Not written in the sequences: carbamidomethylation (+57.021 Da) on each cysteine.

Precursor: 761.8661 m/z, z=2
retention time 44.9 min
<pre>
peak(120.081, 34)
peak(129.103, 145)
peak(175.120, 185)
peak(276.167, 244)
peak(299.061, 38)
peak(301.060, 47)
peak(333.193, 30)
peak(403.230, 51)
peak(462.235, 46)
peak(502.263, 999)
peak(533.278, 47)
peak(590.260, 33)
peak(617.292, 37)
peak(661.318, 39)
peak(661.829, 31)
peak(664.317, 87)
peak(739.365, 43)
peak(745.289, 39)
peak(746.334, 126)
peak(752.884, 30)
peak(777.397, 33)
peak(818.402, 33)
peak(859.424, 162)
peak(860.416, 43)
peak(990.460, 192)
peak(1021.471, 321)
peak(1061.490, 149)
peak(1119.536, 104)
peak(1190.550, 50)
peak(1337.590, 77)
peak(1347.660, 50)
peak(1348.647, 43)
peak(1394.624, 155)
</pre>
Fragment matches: 175.120 = y1, 276.167 = y2, 502.263 = y4, 617.292 = y5, 746.334 = y6, 859.424 = y7, 990.460 = y8, 1061.490 = y9, 1190.550 = y10, 1337.590 = y11, 1394.624 = y12, 333.193 = b3, 462.235 = b4, 533.278 = b5, 664.317 = b6, 777.397 = b7, 1021.471 = b9, 120.081 = F immonium
Match: KGFEAMIEDPETR
Certainty: very high
PTMs: none
Theoretical neutral mass: 1521.7133 Da
Bond coverage: 11 of 12
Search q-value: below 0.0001
From protein: HemY N-terminal domain-containing protein (BruAb1_1861, Q57B11)

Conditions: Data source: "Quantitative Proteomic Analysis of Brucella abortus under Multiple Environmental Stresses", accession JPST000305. Source organism: Brucella abortus. Sample details: strain: 104-M; material: cells. Digestion enzyme: trypsin. Instrument: Q Exactive.